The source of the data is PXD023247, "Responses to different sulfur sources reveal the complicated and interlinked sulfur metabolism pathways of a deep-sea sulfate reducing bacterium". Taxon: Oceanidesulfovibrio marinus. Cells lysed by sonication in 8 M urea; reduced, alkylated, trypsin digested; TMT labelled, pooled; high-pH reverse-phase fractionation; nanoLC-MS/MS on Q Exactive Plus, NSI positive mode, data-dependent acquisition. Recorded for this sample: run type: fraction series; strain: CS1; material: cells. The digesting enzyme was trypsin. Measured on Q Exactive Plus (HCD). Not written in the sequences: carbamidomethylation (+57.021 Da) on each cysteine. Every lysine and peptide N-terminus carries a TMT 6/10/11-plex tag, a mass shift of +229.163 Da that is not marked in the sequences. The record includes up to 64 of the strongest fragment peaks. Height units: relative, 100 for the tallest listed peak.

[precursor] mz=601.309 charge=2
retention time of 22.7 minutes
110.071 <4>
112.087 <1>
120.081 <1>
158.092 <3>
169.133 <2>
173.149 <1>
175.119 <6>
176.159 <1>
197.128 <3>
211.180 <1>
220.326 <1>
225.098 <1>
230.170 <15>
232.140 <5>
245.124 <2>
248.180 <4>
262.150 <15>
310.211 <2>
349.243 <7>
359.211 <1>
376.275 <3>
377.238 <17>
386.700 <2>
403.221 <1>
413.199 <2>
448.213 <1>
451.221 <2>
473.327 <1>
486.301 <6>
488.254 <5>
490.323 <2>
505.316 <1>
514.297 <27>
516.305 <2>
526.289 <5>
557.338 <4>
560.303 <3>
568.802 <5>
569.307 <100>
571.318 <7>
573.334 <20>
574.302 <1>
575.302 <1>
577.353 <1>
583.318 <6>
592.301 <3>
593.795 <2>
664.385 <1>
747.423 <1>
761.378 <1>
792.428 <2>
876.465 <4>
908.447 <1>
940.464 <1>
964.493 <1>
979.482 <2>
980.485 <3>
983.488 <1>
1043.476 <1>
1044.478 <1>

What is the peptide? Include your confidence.
#1 FLSSM[+15.9949]ESR (confidence 0.99)

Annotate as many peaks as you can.
y(1) (175.119) | y(2) (262.150) | b(1) (377.238) | b(2) (490.323) | b(3) (577.353) | b(4) (664.385) | b(6) (940.464) | y(1)-NH3 (158.092) | y(2)-NH3 (245.124) | y(7)-CH4SO (761.378) | b(5)-CH4SO (747.423) | b(6)-CH4SO (876.465) | a(1) (349.243) | precursor-CH4SO^2 (569.307) | precursor-H2O^2 (592.301) | imm R-NH3 (112.087) | imm F (120.081) | whole tag (230.170)

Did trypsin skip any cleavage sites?
None were missed.

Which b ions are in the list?
b1, b2, b3, b4 and b6.

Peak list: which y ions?
y1 and y2.